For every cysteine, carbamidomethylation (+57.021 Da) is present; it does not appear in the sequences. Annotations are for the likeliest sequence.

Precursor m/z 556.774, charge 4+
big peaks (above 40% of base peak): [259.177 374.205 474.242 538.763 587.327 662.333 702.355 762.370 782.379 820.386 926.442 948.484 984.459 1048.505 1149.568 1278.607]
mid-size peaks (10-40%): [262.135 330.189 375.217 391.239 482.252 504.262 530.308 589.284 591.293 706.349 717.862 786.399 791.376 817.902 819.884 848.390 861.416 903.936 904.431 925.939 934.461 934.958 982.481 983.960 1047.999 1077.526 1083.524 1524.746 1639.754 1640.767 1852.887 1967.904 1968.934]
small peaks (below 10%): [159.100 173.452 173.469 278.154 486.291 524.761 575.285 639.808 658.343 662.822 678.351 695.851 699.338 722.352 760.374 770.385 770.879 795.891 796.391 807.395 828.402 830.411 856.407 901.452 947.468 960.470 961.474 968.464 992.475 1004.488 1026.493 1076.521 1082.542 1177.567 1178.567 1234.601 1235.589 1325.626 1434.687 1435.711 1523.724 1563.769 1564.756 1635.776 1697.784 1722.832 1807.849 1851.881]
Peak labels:
- c2+, 259.177
- z2+, 262.135
- y2+, 278.154
- c3+, 374.205
- z3+, 375.217
- y3+, 391.239
- z8++, 474.242
- z4+, 504.262
- c9++, 524.761
- c4+, 530.308
- z9++, 538.763
- c10++, 575.285
- c5+, 587.327
- z10++, 589.284
- z5+, 591.293
- c11++, 639.808
- z6+, 662.333
- z11++, 662.822
- y6+, 678.351
- c6+, 702.355
- c12++, 717.862
- z13++, 762.370
- c13++, 782.379
- z7+, 791.376
- y7+, 807.395
- c14++, 817.902
- z14++, 819.884
- z14++ iso1, 820.386
- c7+, 830.411
- z15++, 848.390
- c15++, 861.416
- c8+, 901.452
- c16++, 925.939
- z16++, 926.442
- z8+, 947.468
- z8+H+, 948.484
- c17++, 982.481
- z17++, 983.960
- z17++ iso1, 984.459
- c18++, 1047.999
- c18++ iso1, 1048.505
- z9+, 1076.521
- z9+H+, 1077.526
- c10+, 1149.568
- z10+, 1177.567
- z10+H+, 1178.567
- c11+, 1278.607
- z13+, 1523.724
- z13+H+, 1524.746
- c13+, 1563.769
- z16+, 1851.881
- z16+H+, 1852.887
- z17+H+, 1967.904
ID: IQDRGDQAFTEREASEIMK, 99%
Modified residues: none
Formula: C92H150N28O34S
Theoretical neutral mass: 2223.0590 Da
Matched intensity: 81%
Cleavages seen: 17 of 18
Measured neutral mass: 2223.067 Da

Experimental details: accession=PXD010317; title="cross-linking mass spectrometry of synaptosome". Sample: Mus musculus. Proteins were subjected to digestion with trypsin. Spectra were recorded on LTQ Orbitrap Elite using ETD fragmentation.